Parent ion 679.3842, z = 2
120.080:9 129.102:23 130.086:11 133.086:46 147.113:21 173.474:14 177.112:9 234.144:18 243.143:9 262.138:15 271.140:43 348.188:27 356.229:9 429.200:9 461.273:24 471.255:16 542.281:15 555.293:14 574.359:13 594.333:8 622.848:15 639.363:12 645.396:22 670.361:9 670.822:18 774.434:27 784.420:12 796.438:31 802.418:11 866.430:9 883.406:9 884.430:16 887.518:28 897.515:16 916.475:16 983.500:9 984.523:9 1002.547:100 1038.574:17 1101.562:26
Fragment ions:
129.102 y1-H2O
130.086 y1-NH3
147.113 y1
234.144 y2
348.188 y3
356.229 b2
429.200 internal-DLEA
461.273 y4
471.255 b3
574.359 y5
622.848 y10++
645.396 y6
774.434 y7
784.420 b6
887.518 y8
897.515 b7
984.523 y9-H2O
1002.547 y9
Best match: LK(+114.04)DLEALLNSK
Certainty: highly likely, 90%
Lower-ranked matches: nothing close
Modified residues: a diglycine remnant of ubiquitin on K2 | Calculated mass: 1356.7613 Da | Mass error: -5.5 ppm | Intensity explained: 52% | Bonds covered: 10 of 10 | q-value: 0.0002 | Precursor neutral mass: 1356.754 Da

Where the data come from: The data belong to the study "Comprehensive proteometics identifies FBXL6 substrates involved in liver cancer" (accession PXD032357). The analysed material came from Mus musculus. Protease used: trypsin. Measured on Orbitrap Fusion (HCD).